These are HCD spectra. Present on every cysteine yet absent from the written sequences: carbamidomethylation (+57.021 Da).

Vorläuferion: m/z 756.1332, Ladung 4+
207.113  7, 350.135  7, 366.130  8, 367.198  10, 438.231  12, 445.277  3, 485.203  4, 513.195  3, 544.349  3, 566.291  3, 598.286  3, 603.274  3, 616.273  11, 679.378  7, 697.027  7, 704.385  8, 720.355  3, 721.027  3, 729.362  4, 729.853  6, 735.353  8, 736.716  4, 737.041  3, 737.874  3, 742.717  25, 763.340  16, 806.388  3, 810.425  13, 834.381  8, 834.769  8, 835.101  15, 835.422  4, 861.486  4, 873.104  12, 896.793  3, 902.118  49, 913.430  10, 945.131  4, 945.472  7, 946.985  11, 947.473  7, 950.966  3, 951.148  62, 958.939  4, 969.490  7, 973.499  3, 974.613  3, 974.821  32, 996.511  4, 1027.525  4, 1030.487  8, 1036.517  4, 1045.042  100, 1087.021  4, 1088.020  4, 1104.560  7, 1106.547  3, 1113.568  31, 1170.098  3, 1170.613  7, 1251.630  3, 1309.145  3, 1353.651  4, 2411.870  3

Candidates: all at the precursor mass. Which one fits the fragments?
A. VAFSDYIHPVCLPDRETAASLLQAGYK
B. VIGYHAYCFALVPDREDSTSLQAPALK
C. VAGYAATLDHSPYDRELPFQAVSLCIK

Result: A, VAFSDYIHPVCLPDRETAASLLQAGYK. The b and y ions that match come to 22 for A, 1 for B and 2 for C.

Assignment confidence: 0.99
Fragment matches: 1045.042 = y19++, 951.148 = y25+++, 902.118 = y24+++, 974.821 = y26+++, 1113.568 = y20++, 742.717 = y20+++, 835.101 = y22+++ 13C, 810.425 = y15++, 438.231 = y4, 873.104 = y23+++, 946.985 = y17++, 367.198 = y3, 704.385 = y13++, 834.769 = y22+++, 366.130 = internal-SDY, 1030.487 = b9, 350.135 = internal-FSD, 679.378 = y6, 1104.560 = y20-H2O++, 697.027 = y19+++, 996.511 = y18++, 861.486 = y8-H2O, 1036.517 = b18++, 513.195 = internal-FSDY, 566.291 = y5, 1251.630 = y22++, 1309.145 = y23++, 1106.547 = b20-H2O++, 1170.098 = y21++